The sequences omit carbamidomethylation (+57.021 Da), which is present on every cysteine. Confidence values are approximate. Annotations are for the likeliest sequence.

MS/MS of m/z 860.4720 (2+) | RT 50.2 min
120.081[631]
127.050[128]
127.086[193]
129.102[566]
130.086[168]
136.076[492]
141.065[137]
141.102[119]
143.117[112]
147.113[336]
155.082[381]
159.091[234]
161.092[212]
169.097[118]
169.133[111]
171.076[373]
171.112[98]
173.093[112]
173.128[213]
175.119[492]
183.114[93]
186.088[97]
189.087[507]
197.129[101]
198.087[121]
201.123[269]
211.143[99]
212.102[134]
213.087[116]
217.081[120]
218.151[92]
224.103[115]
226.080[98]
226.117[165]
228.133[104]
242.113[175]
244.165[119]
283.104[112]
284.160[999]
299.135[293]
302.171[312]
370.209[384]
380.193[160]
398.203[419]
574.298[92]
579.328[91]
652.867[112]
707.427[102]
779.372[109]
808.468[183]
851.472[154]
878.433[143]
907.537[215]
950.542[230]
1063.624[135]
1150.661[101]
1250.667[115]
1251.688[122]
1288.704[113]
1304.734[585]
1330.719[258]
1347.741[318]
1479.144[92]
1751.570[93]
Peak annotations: none
Putative IDs: unassigned
Measured neutral mass: 1718.929 Da

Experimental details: Protein cleavage by trypsin. Fragmentation was carried out by HCD.